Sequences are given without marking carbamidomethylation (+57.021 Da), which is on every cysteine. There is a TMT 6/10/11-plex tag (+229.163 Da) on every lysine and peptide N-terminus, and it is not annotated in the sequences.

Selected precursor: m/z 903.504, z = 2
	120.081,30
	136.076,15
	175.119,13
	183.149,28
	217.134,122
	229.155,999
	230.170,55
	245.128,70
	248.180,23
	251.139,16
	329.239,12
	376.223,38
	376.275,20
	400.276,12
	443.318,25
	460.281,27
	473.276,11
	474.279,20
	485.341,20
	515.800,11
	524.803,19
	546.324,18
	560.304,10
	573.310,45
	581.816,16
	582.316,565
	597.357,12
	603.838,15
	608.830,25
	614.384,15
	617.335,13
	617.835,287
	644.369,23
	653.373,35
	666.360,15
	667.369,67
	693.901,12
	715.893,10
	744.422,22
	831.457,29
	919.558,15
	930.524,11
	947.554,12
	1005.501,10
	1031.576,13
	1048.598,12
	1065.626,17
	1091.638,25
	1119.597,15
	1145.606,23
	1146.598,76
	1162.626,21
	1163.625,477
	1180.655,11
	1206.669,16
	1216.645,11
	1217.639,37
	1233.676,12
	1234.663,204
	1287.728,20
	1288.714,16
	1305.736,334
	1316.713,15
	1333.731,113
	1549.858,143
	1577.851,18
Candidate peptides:
- VREFSVTDAVPFPI [almost certain, 99%]
Modifications: only the fixed ones; Molecular formula: C82[13C]4H133N18[15N]O23; Calculated mass: 1804.9926 Da; Share of listed intensity explained: 89%; Protein's organism: Homo sapiens; Measured neutral mass: 1804.993 Da; Cleavage: one end was not made by the enzyme
What each peak is: y2 = 229.155, y3 = 376.223, y4 = 473.276, b1 = 329.239, b2 = 485.341, b3 = 614.384, b6 = 947.554, b7 = 1048.598, b7++ = 524.803, b8 = 1163.625, b8++ = 582.316, b9 = 1234.663, b9++ = 617.835, b10 = 1333.731, b10++ = 667.369, b11++ = 715.893, b12 = 1577.851, b3-NH3 = 597.357, b4-NH3 = 744.422, b5-NH3 = 831.457, b6-NH3 = 930.524, b7-NH3 = 1031.576, b7-H2O++ = 515.800, b8-H2O = 1145.606, b8-NH3 = 1146.598, b8-H2O++ = 573.310, b9-H2O = 1216.645, b9-NH3 = 1217.639, b9-H2O++ = 608.830, b10-NH3 = 1316.713, a6 = 919.558, a9 = 1206.669, a10 = 1305.736, a12 = 1549.858, internal PF-CO = 217.134, internal PF = 245.128, immonium F = 120.081, whole tag = 230.170

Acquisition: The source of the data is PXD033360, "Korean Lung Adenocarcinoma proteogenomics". The sample under study is from Homo sapiens. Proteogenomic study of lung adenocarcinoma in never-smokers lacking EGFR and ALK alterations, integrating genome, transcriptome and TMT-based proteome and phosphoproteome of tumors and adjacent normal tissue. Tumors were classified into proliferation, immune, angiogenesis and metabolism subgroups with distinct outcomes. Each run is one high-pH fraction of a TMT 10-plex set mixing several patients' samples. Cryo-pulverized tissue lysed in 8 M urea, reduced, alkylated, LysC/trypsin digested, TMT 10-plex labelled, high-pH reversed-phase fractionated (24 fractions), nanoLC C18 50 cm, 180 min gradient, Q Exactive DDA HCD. The sample: material: lung tissue; clinical group: never-smoker lung adenocarcinoma without EGFR or ALK alteration; extract: tryptic peptides, high-pH reversed-phase fraction, global proteome; fraction: 3. The peptides come from proteins digested with trypsin. Data were collected with HCD fragmentation on Q Exactive.